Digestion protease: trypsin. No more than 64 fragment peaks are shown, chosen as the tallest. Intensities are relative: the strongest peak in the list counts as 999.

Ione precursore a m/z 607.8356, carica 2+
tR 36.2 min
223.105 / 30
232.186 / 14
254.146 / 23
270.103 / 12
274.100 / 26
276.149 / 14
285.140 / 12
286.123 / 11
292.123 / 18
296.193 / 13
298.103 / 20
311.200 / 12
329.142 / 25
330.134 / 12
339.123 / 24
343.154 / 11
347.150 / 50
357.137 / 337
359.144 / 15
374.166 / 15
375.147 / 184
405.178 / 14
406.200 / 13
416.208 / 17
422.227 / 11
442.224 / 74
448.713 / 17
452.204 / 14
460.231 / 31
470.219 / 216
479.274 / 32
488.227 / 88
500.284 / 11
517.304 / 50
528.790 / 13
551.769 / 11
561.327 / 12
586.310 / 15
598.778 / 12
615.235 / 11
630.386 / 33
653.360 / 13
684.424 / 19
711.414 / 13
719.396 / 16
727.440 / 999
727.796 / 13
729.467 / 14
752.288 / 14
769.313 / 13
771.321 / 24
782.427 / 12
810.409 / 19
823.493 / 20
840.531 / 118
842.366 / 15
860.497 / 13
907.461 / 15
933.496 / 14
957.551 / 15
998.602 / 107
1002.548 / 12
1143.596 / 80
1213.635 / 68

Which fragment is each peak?
517.304 y4, 630.386 y5, 727.440 y6, 840.531 y7, 998.602 y9, 274.100 b3, 375.147 b4, 488.227 b5, 500.284 y4-NH3, 823.493 y7-NH3, 357.137 b4-H2O, 470.219 b5-H2O, 347.150 a4

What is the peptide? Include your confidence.
SEGTIPLQTLR 0.99

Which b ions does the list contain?
b3, b4 and b5.